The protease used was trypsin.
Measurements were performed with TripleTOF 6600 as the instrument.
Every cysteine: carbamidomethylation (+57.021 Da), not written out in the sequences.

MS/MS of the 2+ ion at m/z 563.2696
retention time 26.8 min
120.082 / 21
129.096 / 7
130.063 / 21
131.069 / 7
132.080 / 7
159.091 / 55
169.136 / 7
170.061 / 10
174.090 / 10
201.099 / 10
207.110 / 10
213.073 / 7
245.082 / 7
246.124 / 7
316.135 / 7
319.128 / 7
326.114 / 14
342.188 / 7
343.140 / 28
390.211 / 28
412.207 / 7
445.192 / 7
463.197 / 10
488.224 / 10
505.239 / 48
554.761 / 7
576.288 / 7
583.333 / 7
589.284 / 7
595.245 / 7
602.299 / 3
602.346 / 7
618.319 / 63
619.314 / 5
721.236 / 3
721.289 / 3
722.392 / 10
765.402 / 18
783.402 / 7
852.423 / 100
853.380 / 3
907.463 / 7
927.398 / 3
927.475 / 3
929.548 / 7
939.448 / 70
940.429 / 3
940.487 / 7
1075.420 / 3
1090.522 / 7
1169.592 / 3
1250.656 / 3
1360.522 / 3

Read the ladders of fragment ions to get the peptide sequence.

With m/z 563.2696 and charge 2+, the precursor has a neutral mass of 1124.525 Da.

Here is the y series, read from the C-terminus and starting from water plus a proton (19.018):
y(n) 390.211: +371.193 = an open gap
y(n) 505.239: +115.028 = D
y(n) 618.319: +113.080 = L/I
y(n) 765.402: +147.083 = F
y(n) 852.423: +87.021 = S
y(n) 939.448: +87.025 = S
The gap from the last y ion to the whole peptide (MH+) is 186.08, which corresponds to W

These steps get as far as WSSFLD<gap 371.193>, leaving the gaps open. Any L could be I.

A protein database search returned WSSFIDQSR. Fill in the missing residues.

371.193 = QSR (calculated 371.192)
Peptide mass: 1124.525 Da (calculated).

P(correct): 0.99
Fragment assignments: 120.08 is imm(F), 159.09 is imm(W), 246.12 is a2, 343.14 is b3-H2O, 390.21 is y3, 505.24 is y4, 554.76 is p-NH3++, 618.32 is y5, 765.40 is y6, 852.42 is y7, 939.45 is y8